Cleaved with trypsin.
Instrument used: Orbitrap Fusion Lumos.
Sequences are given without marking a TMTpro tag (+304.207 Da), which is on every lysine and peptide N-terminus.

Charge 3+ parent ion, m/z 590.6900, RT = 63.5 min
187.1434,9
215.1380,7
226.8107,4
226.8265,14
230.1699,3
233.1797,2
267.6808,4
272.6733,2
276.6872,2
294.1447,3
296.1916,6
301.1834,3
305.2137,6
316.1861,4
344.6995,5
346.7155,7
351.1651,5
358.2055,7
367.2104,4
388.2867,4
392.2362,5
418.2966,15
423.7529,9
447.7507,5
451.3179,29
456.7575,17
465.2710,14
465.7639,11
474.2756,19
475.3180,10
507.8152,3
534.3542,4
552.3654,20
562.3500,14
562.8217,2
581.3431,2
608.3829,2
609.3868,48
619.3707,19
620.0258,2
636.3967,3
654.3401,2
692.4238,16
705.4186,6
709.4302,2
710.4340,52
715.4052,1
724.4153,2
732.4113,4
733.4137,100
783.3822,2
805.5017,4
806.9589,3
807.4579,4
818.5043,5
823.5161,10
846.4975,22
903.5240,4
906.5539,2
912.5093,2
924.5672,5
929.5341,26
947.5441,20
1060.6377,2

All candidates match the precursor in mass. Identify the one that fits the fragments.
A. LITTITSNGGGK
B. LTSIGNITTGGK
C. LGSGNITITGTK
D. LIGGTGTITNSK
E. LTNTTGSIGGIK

LGSGNITITGTK, listed as C.

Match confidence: confident, 99%
What each peak is: y1 +K 451.3179 | y2 +T 552.3654 | y2++ 276.6872 | y3 +G 609.3868 | y4 +T 710.4340 | y5 +I 823.5161 | y6 +T 924.5672 | b1 +L 418.2966 | b2 +G 475.3180 | b3 +S 562.3500 | b4 +G 619.3707 | b5 +N 733.4137 | b6 +I 846.4975 | b7 +T 947.5441 | b8 +I 1060.6377 | y2-H2O++ 267.6808 | y3-H2O++ 296.1916 | y4-H2O 692.4238 | y4-H2O++ 346.7155 | y5-H2O 805.5017 | y6-H2O 906.5539 | b5-H2O 715.4052 | b7-H2O 929.5341 | a3 534.3542 | a5 705.4186 | a6 818.5043 | internal IT-CO 187.1434 | internal IT 215.1380 | internal TIT 316.1861 | tag ion 305.2137